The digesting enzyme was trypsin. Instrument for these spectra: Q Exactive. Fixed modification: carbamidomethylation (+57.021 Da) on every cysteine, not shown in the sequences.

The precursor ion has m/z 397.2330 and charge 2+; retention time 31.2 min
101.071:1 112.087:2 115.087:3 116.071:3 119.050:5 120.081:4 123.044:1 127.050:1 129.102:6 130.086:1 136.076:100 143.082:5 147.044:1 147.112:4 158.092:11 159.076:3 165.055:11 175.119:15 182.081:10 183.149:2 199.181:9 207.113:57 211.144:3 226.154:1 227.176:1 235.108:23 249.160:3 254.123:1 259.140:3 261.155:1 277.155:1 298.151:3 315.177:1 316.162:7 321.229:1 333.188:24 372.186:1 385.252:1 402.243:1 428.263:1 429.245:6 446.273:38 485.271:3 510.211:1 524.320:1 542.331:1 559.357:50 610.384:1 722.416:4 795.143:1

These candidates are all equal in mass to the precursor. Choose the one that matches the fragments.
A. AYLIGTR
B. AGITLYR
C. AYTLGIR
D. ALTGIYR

A - AYLIGTR.

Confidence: very high, 99%
Fragment annotation: 175.119 y1, 333.188 y3, 446.273 y4, 559.357 y5, 722.416 y6, 235.108 b2, 158.092 y1-NH3, 259.140 y2-NH3, 315.177 y3-H2O, 316.162 y3-NH3, 428.263 y4-H2O, 429.245 y4-NH3, 542.331 y5-NH3, 207.113 a2, 159.076 internal-GT, 199.181 internal-LI-CO, 227.176 internal-LI, 249.160 internal-YL-CO, 277.155 internal-YL, 112.087 imm(R-NH3), 136.076 imm(Y)